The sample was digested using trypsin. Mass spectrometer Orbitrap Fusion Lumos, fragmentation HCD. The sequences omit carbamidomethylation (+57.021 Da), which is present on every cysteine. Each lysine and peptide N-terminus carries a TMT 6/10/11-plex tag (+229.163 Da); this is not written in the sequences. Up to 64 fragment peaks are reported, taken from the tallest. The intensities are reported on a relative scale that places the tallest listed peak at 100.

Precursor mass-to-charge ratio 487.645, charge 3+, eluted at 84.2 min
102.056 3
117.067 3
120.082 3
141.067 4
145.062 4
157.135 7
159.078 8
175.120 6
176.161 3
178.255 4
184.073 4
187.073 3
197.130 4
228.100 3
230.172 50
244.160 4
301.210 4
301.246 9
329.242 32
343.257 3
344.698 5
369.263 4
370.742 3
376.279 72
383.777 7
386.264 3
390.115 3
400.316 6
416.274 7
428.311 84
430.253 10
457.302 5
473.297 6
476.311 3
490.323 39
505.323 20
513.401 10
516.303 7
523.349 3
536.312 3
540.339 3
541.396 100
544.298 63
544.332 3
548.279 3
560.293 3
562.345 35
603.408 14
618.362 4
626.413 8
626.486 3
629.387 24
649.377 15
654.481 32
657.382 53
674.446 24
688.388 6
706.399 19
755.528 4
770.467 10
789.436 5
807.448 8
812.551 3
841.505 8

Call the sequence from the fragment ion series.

The precursor has m/z 487.645 and charge 3+, which gives a neutral mass of 1459.913 Da.

y ladder, read from the C-terminal end, beginning with water plus a proton (19.018):
y1 376.279: +357.261 = K(+229.16)
y2 505.323: +129.044 = E
y3 562.345: +57.022 = G
y4 649.377: +87.032 = S
y5 706.399: +57.022 = G
y6 807.448: +101.049 = T
End of the y ladder to MH+: 653.47 = a gap that this step does not resolve

Starting from a proton (1.007), the b series reads from the N-terminus:
b1 329.242: +328.235 = V with the terminal +229.16
b2 428.311: +99.069 = V
b3 541.396: +113.085 = L/I
b4 654.481: +113.085 = L/I
b5 755.528: +101.047 = T
b6 812.551: +57.023 = G

Answer: the peptide is VVILTGSGEK, with calculated mass 1459.902 Da. The steps do not tell L from I, so the letters chosen there are not shown by the ladders.

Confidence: 99%
What each peak is: 102.056 (E immonium), 117.067 (int GS-CO), 141.067 (int TG-H2O), 145.062 (int GS), 159.078 (int TG), 187.073 (int GE), 230.172 (cleaved tag), 244.160 (y2-H2O++), 301.246 (a1), 329.242 (b1), 344.698 (y5-H2O++), 376.279 (y1), 400.316 (a2), 428.311 (b2), 505.323 (y2), 513.401 (a3), 541.396 (b3), 544.332 (y3-H2O), 562.345 (y3), 626.486 (a4), 649.377 (y4), 654.481 (b4), 688.388 (y5-H2O), 706.399 (y5), 755.528 (b5), 789.436 (y6-H2O), 807.448 (y6), 812.551 (b6)